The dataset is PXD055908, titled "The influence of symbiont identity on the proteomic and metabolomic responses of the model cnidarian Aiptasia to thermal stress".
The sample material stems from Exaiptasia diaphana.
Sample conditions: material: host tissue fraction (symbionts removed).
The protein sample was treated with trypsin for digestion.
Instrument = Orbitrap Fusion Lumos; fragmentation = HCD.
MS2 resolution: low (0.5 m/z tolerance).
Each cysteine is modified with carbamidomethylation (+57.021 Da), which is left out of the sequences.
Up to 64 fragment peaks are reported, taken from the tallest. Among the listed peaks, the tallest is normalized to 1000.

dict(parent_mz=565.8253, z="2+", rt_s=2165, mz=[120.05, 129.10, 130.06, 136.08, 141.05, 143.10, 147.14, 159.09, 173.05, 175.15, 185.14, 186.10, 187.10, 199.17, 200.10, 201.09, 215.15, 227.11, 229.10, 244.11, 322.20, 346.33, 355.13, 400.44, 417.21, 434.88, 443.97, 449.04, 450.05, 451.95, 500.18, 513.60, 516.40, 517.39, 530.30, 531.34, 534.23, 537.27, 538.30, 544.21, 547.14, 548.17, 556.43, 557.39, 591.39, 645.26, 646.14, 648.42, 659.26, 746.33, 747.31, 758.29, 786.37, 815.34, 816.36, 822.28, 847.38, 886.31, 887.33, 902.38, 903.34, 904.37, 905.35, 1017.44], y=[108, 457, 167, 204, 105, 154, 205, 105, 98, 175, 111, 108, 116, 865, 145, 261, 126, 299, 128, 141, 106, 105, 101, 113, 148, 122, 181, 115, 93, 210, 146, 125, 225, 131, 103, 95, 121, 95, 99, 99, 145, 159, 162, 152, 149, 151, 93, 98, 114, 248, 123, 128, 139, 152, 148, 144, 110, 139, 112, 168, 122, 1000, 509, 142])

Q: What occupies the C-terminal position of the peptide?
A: K = lysine.

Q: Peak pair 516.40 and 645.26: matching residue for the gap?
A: Observed difference: 128.86. Matching residue: glutamate (E). Residue mass: 129.04.

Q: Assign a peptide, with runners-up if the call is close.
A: {"LLGTTEVAQAK": "secure, 99%"}

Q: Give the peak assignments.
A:
y1	147.14
y4	417.21
y5	516.40
y6	645.26
y7	746.33
y8	847.38
y9	904.37
y10	1017.44
b2	227.11
y1-H2O	129.10
y2-NH3	201.09
a2	199.17
y7 isotope	747.31
y9 isotope	905.35

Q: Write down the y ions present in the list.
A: y1, y4, y5, y6, y7, y8, y9 and y10.

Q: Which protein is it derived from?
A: PID domain-containing protein (A0A913YA19), residues 38 to 48.